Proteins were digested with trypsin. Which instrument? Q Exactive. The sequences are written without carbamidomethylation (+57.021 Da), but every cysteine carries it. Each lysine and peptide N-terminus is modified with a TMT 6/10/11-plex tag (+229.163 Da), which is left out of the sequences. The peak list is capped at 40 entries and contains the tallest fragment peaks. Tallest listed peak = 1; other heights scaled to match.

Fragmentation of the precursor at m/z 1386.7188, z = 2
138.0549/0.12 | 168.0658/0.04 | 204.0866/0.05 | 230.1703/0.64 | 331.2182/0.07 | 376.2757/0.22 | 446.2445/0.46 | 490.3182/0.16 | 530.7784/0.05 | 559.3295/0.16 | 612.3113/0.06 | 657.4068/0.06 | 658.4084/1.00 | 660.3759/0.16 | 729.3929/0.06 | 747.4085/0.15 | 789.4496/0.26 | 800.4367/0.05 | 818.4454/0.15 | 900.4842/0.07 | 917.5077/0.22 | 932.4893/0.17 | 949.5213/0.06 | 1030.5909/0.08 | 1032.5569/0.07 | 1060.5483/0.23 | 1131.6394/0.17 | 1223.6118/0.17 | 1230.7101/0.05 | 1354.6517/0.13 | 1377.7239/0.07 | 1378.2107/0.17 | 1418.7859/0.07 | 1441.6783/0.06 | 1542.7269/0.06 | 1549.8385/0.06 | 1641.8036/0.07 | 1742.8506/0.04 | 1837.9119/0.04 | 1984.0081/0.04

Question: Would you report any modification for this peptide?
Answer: Negative.

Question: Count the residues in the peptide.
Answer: The peptide has 21 residues.

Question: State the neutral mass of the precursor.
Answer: 2771.423 Da [(m/z − 1.00728) × 2].

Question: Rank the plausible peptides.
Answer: TDLTSANQYMSTVTIQMPANK
Posterior probability: 99%
Other contenders: none

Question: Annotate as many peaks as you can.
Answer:
- intact tag, 230.1703
- b1, 331.2182
- y1, 376.2757
- b2, 446.2445
- y2, 490.3182
- b3, 559.3295
- y4, 658.4084
- b4, 660.3759
- b5-18, 729.3929
- b5, 747.4085
- y5, 789.4496
- b6-18, 800.4367
- b6, 818.4454
- y6-17, 900.4842
- y6, 917.5077
- b7, 932.4893
- y7, 1030.5909
- a8, 1032.5569
- b8, 1060.5483
- y8, 1131.6394
- b9, 1223.6118
- y9, 1230.7101
- b10, 1354.6517
- precursor-18^2+, 1377.7239
- precursor-17^2+, 1378.2107
- y11, 1418.7859
- b11, 1441.6783
- b12, 1542.7269
- y12, 1549.8385
- b13, 1641.8036
- b14, 1742.8506
- b15-18, 1837.9119

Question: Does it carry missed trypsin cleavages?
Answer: No missed sites.

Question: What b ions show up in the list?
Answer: b1, b2, b3, b4, b5, b6, b7, b8, b9, b10, b11, b12, b13 and b14.

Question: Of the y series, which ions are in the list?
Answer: y1, y2, y4, y5, y6, y7, y8, y9, y11 and y12.

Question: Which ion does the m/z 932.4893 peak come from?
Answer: The signal at m/z 932.4893 corresponds to b7, namely the first 7 residues (TDLTSAN), charge 1+.